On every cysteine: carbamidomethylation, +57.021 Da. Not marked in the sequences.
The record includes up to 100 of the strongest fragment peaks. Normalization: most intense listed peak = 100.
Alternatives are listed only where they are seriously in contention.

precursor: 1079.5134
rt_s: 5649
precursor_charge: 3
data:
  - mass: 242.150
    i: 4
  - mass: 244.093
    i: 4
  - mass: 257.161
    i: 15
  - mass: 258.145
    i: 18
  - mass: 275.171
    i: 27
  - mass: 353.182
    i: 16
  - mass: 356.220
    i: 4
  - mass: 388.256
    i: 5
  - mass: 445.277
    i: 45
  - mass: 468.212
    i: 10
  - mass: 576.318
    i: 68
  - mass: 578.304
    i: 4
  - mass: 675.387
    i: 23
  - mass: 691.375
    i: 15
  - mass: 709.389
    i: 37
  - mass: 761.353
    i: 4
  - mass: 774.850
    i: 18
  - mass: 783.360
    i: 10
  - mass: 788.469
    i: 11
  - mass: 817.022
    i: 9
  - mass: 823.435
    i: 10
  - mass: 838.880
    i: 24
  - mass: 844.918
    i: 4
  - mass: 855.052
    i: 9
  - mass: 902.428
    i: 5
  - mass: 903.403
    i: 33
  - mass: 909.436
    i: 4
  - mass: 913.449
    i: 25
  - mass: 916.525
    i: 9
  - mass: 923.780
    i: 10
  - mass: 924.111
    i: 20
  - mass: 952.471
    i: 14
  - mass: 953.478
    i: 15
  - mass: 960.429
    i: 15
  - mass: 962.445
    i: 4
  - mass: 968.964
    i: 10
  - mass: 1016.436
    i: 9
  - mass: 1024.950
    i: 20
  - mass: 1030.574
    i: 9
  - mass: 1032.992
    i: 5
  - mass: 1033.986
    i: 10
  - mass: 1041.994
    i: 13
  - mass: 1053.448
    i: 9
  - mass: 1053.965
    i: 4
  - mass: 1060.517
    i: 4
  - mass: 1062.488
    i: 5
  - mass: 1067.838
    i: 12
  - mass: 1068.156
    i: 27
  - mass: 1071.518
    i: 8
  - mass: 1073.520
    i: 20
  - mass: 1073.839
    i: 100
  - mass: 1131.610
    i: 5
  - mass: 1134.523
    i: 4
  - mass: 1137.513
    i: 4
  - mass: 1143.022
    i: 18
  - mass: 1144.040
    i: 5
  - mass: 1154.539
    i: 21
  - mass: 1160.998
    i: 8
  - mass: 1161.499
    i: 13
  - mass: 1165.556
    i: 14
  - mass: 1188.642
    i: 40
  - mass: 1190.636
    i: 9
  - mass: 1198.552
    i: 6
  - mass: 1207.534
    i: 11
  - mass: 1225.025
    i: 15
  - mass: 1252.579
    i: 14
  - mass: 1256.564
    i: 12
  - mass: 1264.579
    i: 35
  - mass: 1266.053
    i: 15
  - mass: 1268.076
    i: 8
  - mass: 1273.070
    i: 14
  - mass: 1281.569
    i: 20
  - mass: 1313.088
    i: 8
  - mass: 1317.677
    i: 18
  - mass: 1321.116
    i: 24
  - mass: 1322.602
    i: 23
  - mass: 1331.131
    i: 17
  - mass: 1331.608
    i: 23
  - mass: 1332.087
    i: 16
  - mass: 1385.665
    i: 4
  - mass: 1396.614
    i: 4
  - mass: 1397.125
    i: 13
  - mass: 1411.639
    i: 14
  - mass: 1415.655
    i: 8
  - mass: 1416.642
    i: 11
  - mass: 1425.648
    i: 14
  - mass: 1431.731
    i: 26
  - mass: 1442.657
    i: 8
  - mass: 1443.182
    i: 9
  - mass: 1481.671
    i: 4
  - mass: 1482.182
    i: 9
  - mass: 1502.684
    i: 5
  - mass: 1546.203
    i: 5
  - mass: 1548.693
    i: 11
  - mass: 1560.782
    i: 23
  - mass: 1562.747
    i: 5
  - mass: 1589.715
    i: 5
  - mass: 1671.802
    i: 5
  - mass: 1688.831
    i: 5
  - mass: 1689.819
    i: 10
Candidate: [Gln->pyro-Glu]-QLQDKLNESDEQHQENEGTNQLVMGIQK (prob. 0.99)
Modified residues: cyclisation to pyroglutamate on the N-terminus
Molecular formula: C133H214N40O52S
Theoretical neutral mass: 3235.5051 Da
Intensity explained: 76%
Bonds covered: 22 of 27
Fragment matches:
m/z 275.17: y2
m/z 388.26: y3
m/z 445.28: y4
m/z 576.32: y5
m/z 675.39: y6
m/z 788.47: y7
m/z 916.53: y8
m/z 1030.57: y9
m/z 1131.61: y10
m/z 1188.64: y11
m/z 1317.68: y12
m/z 1431.73: y13
m/z 1560.78: y14
m/z 1688.83: y15
m/z 844.92: y15++
m/z 913.45: y16++
m/z 1041.99: y18++
m/z 1143.02: y20++
m/z 1207.53: y21++
m/z 1264.58: y22++
m/z 1321.12: y23++
m/z 1442.66: y25++
m/z 353.18: b3
m/z 468.21: b4
m/z 709.39: b6
m/z 823.44: b7
m/z 952.47: b8
m/z 1154.54: b10
m/z 1411.64: b12
m/z 1548.69: b13
m/z 774.85: b13++
m/z 838.88: b14++
m/z 903.40: b15++
m/z 960.43: b16++
m/z 1024.95: b17++
m/z 1053.45: b18++
m/z 1161.00: b20++
m/z 1225.03: b21++
m/z 1281.57: b22++
m/z 1331.13: b23++
m/z 1396.61: b24++
m/z 1481.67: b26++
m/z 257.16: y2-H2O
m/z 258.15: y2-NH3
m/z 1671.80: y15-NH3
m/z 968.96: y17-NH3++
m/z 1032.99: y18-H2O++
m/z 1134.52: y20-NH3++
m/z 1198.55: y21-H2O++
m/z 578.30: b5-H2O
m/z 691.38: b6-H2O
m/z 1137.51: b10-NH3
m/z 1016.44: b17-NH3++
m/z 1273.07: b22-NH3++
m/z 1322.60: b23-NH3++
m/z 1416.64: b25-NH3++
m/z 1073.52: precursor-H2O+++
m/z 1073.84: precursor-NH3+++
m/z 242.15: int. LQ
m/z 244.09: int. QD
m/z 953.48: b8 isotope
m/z 1161.50: b20++ isotope
m/z 1397.13: b24++ isotope
m/z 1482.18: b26++ isotope

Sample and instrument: The biological material was derived from Homo sapiens. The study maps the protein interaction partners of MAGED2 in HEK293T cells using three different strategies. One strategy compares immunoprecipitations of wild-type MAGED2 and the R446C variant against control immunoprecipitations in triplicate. Experimental condition: strain: HEK293T; material: cells. Protease used: trypsin. Method used for fragmentation: HCD.